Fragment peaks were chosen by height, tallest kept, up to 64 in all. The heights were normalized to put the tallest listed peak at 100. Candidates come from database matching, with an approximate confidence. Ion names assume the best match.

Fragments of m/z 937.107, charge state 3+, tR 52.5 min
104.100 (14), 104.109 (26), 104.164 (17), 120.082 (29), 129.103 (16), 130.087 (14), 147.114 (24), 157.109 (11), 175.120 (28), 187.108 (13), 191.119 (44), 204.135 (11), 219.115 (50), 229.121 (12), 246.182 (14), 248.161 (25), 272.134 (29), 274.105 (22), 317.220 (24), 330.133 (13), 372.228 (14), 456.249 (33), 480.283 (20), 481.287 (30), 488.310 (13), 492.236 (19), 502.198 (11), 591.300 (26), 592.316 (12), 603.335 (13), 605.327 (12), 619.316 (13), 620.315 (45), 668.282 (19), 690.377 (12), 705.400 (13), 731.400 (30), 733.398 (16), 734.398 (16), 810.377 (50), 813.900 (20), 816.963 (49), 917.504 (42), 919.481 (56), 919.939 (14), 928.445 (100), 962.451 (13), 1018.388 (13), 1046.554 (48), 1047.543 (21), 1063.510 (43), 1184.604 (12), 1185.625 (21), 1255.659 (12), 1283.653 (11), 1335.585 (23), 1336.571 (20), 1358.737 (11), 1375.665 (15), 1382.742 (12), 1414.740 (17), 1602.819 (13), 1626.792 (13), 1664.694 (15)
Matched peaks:
y_1	147.114
y_2	246.182
y_4	488.310
y_5	603.335
y_6	731.400
y_8	917.504
y_9	1046.554
y_12	1375.665
b_2	219.115
b_8	962.451
b_11	1335.585
b_11++	668.282
b_14	1664.694
y_1-H2O	129.103
y_1-NH3	130.087
a_2	191.119
int. DVD	330.133
int. VQDL	456.249
imm(F)	120.082
First choice: AFVEEKEEEEDVDDVESVQDLEVK - 0.99
Modified residues: none
Share of listed intensity explained: 32%
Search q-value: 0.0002
Protein match: Ribonuclease Z (TRZ1, P36159)
Taxon: Saccharomyces cerevisiae
Residues the ladder does not order: A1-F2, V3-E8, E9-D11, S17-V18, L21-E22

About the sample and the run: Sampled organism(s): Saccharomyces cerevisiae. Experimental condition: material: mitochondria; genotype: fmp40 deletion; method: Orbitrap Exploris 480, DDA positive mode. Digestion of the proteins employed trypsin. Fragmentation: HCD.